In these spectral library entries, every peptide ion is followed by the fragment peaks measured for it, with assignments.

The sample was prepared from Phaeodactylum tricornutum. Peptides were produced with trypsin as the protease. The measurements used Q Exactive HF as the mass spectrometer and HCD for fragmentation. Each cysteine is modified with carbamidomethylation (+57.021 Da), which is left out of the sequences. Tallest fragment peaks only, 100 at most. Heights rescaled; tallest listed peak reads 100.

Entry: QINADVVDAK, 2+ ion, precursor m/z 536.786
101.071 100 a1
102.055 12
110.071 9
112.087 4
114.055 72
115.087 4
120.081 26
127.087 4
129.066 23
129.102 58 y1-H2O
130.086 38 y1-NH3
131.081 17
136.076 28
140.070 11
143.081 4
143.118 9
147.112 56 y1
155.081 23
158.093 4
159.077 9
167.056 5
169.097 10
169.133 5
171.113 5
172.108 6
173.092 5
173.128 4
175.119 19
181.060 4
182.092 5
183.076 18
185.092 9
185.165 12
186.087 10
187.144 4
195.077 11
196.144 15
197.128 25
198.088 4
199.108 14
200.104 23
203.102 25
212.102 20
214.118 12
214.155 14 a2
218.150 26 y2
226.082 5
227.102 43
231.097 22
242.113 90
242.143 4
243.112 12
244.165 15
276.171 4
294.145 4
294.181 76
297.120 5
299.061 32
300.059 5
301.114 10
303.179 5
311.133 13
313.149 21
314.147 13
319.162 5
323.134 13
324.120 10
333.176 14 y3
339.167 9 b3-NH3
341.146 14
344.979 5
374.170 24
380.154 5
405.213 11
423.220 5
424.193 10
432.245 15 y4
452.178 4
472.234 10
502.265 4
520.276 91
524.245 9 b5-H2O
531.314 5 y5
546.323 4
586.307 11
599.268 4
617.288 8
634.322 18
643.330 27
650.286 5
681.402 20
744.363 4
745.348 15
762.379 5
772.373 10
831.421 4 y8
833.413 28
842.374 5
843.410 19
944.446 4
Estimated confidence: 99%

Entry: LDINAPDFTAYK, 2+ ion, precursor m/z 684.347
101.072 2
112.088 5
115.087 2
116.071 2
120.081 14 Imm-F
129.103 7 y1-H2O
130.087 4 y1-NH3
136.076 15 Imm-Y
141.066 4
145.098 2
147.113 9 y1
155.082 2
156.102 2
157.109 2
158.092 9
167.056 2
173.092 4
175.119 30
183.113 11
186.087 6
192.102 5
197.129 4
201.124 35 a2
211.108 2 b2-H2O
213.087 9
226.119 5
228.135 12
229.118 20 b2
230.078 2
230.118 4
255.139 2
256.143 4
272.172 9
276.182 2
284.140 2
287.150 2
296.199 2
299.172 5 internal-INA
305.161 7
310.176 7 y2
320.165 2
322.154 2
322.187 100
332.165 2
343.162 5 internal-DIN
359.029 7
360.157 8 internal-PDF
371.087 5
381.215 8 y3
397.087 2
397.210 2
399.081 4
412.200 2 y7-H2O++
414.200 5 internal-DINA
417.179 2
420.188 4
421.205 2 y7++
426.107 4
436.090 4
437.215 4
443.192 8
453.167 8
454.105 6
458.251 2
461.204 5 internal-PDFT
472.673 3
482.261 7 y4
486.145 4
494.236 15
497.145 2
504.245 3
510.188 2
512.165 4
514.231 8
519.193 2
532.239 6 internal-PDFTA
538.698 2
539.203 2
547.702 2
562.264 2
572.713 5
573.206 2
581.716 5
593.306 8
608.233 2
629.329 8 y5
695.307 2 internal-PDFTAY
738.355 2
740.373 7
744.355 2 y6
766.353 2
784.530 4
841.413 22 y7
851.413 7
869.435 3
912.452 7 y8
926.441 3
966.490 11
1009.470 2 y9-NH3
1026.498 6 y9
Estimated confidence: 99%

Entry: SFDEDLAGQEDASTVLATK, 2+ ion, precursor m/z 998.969
101.071 10 Imm-Q
102.248 7
114.209 7
120.081 38 Imm-F
129.102 40 y1-H2O
136.075 14
147.113 30 y1
158.091 13
159.077 9
172.882 8
173.128 9
175.119 14
186.087 9
187.071 8
201.123 45
207.112 52 a2
215.138 9
216.098 12
229.118 19
230.076 12
235.106 14 b2
243.133 14
245.076 48
248.160 17 y2
285.156 60
302.188 33
319.196 14 y3
322.185 54
331.124 9
342.091 9 internal-DED-H2O
350.135 19 b3
358.160 8 internal-EDL
360.103 51 internal-DED
368.191 15
390.212 9
421.172 9
432.280 43 y4
461.165 9 b4-H2O
467.259 33
479.175 14 b4
531.351 16 y5
576.191 13 b5-H2O
591.287 17
594.201 12 b5
649.281 9
666.784 8
738.354 13
815.346 9
921.423 8
981.441 11
1032.601 9
1081.550 8
1097.495 100
1103.195 8
1219.609 48 y12
1290.644 18 y13
1297.598 16
1298.642 14
1310.605 55
1311.581 35
1680.838 12
Estimated confidence: 99%

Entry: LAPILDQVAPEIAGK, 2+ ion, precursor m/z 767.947
102.055 5 Imm-E
110.072 3
115.087 3
120.081 17
123.080 3
129.102 24 y1-H2O
130.086 15 y1-NH3
136.076 21
141.102 4
144.065 6
144.110 3
147.113 27 y1
157.097 6
157.134 9 a2
167.082 20
169.097 4
169.134 3
173.129 3
175.119 6
183.149 96
185.091 10
185.128 10 b2
186.123 3 y2-H2O
187.144 3
197.129 5
199.107 5
199.181 3
201.122 3
204.134 15 y2
209.093 5
210.253 4
211.144 59
211.166 5
213.087 3
226.118 17
227.102 30
227.176 3
237.217 3
244.093 5
247.109 3
258.143 3 y3-NH3
275.171 27 y3
282.145 4
282.180 12 b3
284.124 6
288.117 3
292.127 10
297.154 16
298.139 9 internal-APE
300.154 5
302.203 5
310.140 77
324.228 19 internal-PIL
326.169 4
328.150 100
328.184 3
340.186 16 internal-PEI
343.160 3 internal-DQV
346.161 12
357.176 4 internal-LDQ
367.273 3
368.227 5
373.209 4
383.230 4
388.254 15 y4
395.266 3 b4
396.223 15 internal-QVAP
411.223 12 internal-APEI
414.199 3 internal-DQVA
427.217 29
439.259 22
460.276 6
482.264 6
489.268 3
527.285 3
536.285 6
567.309 4 internal-PILDQ
575.299 3
596.325 3
612.297 6
614.351 64 y6
623.742 2
666.390 4
676.351 6
683.343 4
685.386 36 y7
761.451 4
784.450 13 y8
796.414 5
846.453 6
876.460 3
895.491 4 y9-NH3
957.496 3
974.507 4
989.565 4
1027.538 19 y10
1071.566 55
1093.550 12
1140.628 22 y11
1492.594 3
Estimated confidence: 99%